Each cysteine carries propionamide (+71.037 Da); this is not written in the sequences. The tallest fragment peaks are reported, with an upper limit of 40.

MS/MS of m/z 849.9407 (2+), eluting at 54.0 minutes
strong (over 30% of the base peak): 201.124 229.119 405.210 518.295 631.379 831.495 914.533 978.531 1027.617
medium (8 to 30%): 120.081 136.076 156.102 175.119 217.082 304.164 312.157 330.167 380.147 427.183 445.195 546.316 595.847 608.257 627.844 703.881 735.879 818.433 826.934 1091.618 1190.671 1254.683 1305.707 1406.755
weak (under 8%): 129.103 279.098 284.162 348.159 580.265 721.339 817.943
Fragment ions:
175.119,y1 +R
304.164,y2 +E
405.210,y3 +T
518.295,y4 +L
631.379,y5 +I
831.495,y6 +K(lac)
978.531,y7 +M(ox)
1091.618,y8 +L
546.316,y8 2+
1254.683,y9 +Y
627.844,y9 2+
735.879,y11 2+ +TD
229.119,b2 +DL
330.167,b3 +T
445.195,b4 +D
608.257,b5 +Y
721.339,b6 +L
914.533,y7-CH4SO
1027.617,y8-CH4SO
595.847,y9-CH4SO 2+
1305.707,y10-CH4SO
1406.755,y11-CH4SO
703.881,y11-CH4SO 2+
312.157,b3-H2O
427.183,b4-H2O
201.124,a2
580.265,a5
817.943,precursor-CH4SO 2+
217.082,int(TD)
279.098,int(DY)
348.159,int(M(ox)K(lac))
380.147,int(TDY)
136.076,imm(Y)
Leading candidate: DLTDYLM(ox)K(lac)ILTER 75%; else something else 25%
Observed mass: 1697.867 Da

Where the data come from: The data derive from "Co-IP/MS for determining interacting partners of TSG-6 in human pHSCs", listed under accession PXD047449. This sample is of Homo sapiens origin. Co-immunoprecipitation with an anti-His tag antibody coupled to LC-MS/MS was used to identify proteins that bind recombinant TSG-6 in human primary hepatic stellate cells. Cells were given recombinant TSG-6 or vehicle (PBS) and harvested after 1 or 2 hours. The sample: material: primary hepatic stellate cells; treatment: vehicle (PBS); time: 1 h; extract: anti-His tag co-immunoprecipitation. Digestion enzyme: trypsin. Peptides were fragmented with HCD and the spectra were recorded on Orbitrap Fusion.